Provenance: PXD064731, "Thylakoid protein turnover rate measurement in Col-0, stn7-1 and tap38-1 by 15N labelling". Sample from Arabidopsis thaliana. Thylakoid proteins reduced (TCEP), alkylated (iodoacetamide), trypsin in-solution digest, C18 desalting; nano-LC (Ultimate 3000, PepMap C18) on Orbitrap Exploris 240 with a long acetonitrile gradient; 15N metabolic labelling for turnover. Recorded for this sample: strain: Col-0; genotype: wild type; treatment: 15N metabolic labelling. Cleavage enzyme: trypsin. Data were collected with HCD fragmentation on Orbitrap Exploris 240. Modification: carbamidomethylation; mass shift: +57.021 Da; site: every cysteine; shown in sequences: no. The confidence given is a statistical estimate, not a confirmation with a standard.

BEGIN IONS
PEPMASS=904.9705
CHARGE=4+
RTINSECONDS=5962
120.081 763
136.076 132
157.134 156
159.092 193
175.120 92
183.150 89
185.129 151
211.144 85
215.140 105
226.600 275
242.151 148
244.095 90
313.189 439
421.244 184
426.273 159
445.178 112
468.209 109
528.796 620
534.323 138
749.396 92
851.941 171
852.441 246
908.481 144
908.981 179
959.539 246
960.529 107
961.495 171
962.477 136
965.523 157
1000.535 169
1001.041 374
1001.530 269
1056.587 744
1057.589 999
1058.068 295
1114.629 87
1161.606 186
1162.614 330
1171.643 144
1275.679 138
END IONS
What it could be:
1. ALQLPDYPDQKDVDSVLQTLSSFPPIVFAGEAR | 60%
2. anything else | 40%
Observed mass: 3615.853 Da
What each peak is:
120.08,imm. F
136.08,imm. Y
157.13,a2
175.12,y1
183.15,internal LP-CO
185.13,b2
211.14,internal LP
215.14,internal TL
242.15,internal LQ
244.10,internal DQ
313.19,b3
426.27,b4
528.80,y10^2
749.40,y7
851.94,y16-NH3^2
852.44,y16-NH3^2 isotope
908.48,y17-NH3^2
908.98,y17-NH3^2 isotope
959.54,y9
1001.04,y19-H2O^2
1001.53,y19-NH3^2
1056.59,y10